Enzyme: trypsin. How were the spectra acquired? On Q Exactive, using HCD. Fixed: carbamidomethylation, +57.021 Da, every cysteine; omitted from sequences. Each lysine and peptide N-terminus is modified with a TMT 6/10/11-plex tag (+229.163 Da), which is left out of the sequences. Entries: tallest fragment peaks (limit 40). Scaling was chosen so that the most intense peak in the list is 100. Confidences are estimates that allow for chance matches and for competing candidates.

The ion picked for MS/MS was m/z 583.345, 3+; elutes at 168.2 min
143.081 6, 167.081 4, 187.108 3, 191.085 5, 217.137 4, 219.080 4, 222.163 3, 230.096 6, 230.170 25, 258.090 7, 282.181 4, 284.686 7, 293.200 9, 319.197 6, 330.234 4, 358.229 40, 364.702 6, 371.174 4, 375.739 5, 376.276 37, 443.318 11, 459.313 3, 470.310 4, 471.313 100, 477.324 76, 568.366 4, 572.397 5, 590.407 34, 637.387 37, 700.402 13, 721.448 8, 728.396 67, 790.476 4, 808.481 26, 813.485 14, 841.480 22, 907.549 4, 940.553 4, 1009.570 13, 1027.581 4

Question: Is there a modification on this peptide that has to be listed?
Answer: No, none.

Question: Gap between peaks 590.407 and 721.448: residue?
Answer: The interval measures 131.041 and matches methionine (M), residue mass 131.040.

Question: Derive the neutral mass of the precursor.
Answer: 1747.013 Da, calculated as (m/z − 1.00728) × 3.

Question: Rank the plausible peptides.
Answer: QIPCIVSMLTK, probability 99%

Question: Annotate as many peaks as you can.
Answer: y1 at 376.276, y2 at 477.324, y3 at 590.407, y4 at 721.448, y5 at 808.481, y6 at 907.549, b1 at 358.229, b2 at 471.313, b3 at 568.366, b4 at 728.396, b5 at 841.480, b6 at 940.553, b7 at 1027.581, y2-H2O at 459.313, y3-H2O at 572.397, y5-H2O at 790.476, b7-H2O at 1009.570, a1 at 330.234, a2 at 443.318, a4 at 700.402, a5 at 813.485, int VS at 187.108, int SM-CO at 191.085, int SM at 219.080, int PC-CO at 230.096, int PC at 258.090, int IPC at 371.174, whole tag at 230.170

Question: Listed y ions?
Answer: y1, y2, y3, y4, y5 and y6.